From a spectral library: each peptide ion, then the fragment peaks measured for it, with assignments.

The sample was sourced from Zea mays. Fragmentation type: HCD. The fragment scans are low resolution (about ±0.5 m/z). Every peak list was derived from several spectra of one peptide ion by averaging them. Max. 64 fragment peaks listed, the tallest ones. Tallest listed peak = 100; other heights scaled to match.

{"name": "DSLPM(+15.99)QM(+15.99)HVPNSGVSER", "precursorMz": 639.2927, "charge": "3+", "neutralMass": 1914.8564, "mzs": [129.4,175.1,181.2,185.1,203.1,212.2,245.2,270.2,276.2,298.2,315.3,329.3,364.9,378.7,391.3,414.5,423.3,456.3,471.4,513.1,514.0,520.3,529.3,534.3,534.9,542.5,547.4,583.5,591.7,593.3,600.6,628.5,629.4,634.4,657.4,658.4,664.5,670.2,679.0,692.4,693.5,706.7,720.5,728.5,737.2,748.4,749.5,752.4,756.4,757.6,760.5,769.1,770.0,792.6,801.1,802.1,828.6,845.5,846.5,847.5,944.6,945.6,1081.6,1082.6], "intensities": [5.9,15.7,3.8,4.3,10.0,5.9,6.0,5.0,3.7,11.2,8.4,15.6,8.1,6.5,5.5,6.3,23.2,3.7,6.5,9.4,4.4,4.4,4.6,6.9,6.7,3.9,5.8,5.3,4.8,11.6,9.1,7.4,4.5,12.7,15.3,5.5,5.5,7.6,3.7,17.7,5.5,4.5,5.4,7.1,19.6,9.6,3.9,4.6,14.5,7.0,4.8,55.1,10.5,3.6,40.9,6.1,7.2,100.0,33.7,6.5,10.8,4.6,8.0,4.0], "ion": ["","y1","","b2-H2O","b2","","","","","b3-H2O","","","","","y3","","y8(2+)","","","","","","y5-H2O","","","","y5","","","","","","","y6","","","","","y12(2+)","","","","","","","y7","y7 iso1","y13(2+)","","","","","","","y14(2+)","","","y8","y8 iso1","","y9","y9 iso1","y10","y10 iso1"]}
ID confidence: 0.99